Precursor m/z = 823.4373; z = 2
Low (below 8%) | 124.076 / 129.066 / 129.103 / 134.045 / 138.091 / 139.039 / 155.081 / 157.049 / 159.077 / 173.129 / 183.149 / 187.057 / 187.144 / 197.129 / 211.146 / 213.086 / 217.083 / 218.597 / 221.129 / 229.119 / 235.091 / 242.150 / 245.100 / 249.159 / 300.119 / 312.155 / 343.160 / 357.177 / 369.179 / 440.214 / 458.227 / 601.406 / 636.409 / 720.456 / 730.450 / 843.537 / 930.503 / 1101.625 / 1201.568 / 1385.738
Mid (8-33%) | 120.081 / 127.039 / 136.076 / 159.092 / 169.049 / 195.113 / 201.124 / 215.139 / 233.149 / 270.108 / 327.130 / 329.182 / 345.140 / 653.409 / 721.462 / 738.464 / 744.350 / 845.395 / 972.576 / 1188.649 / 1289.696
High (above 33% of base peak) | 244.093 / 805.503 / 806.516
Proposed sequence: AGDLTSEELERIVTI (prob. 99%)
Modified residues: none
Calculated mass: 1644.8570 Da
Precursor error: +1.8 ppm
Share of listed intensity explained: 29%
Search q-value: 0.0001
Measured neutral mass: 1644.860 Da
Specificity: one end was not made by the enzyme
Peak annotations: y2 = 233.149; y5 = 601.406; y6 = 730.450; y7 = 843.537; y8 = 972.576; y9 = 1101.625; y10 = 1188.649; y11 = 1289.696; b2 = 129.066; b3 = 244.093; b4 = 357.177; b5 = 458.227; b11 = 1201.568; y2-H2O = 215.139; y12-NH3 = 1385.738; b5-H2O = 440.214; a4 = 329.182

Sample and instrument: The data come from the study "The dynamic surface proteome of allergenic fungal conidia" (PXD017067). The sample: organism: Alternaria alternata; material: resting conidia. Protein cleavage by trypsin. Source instrument: Q Exactive.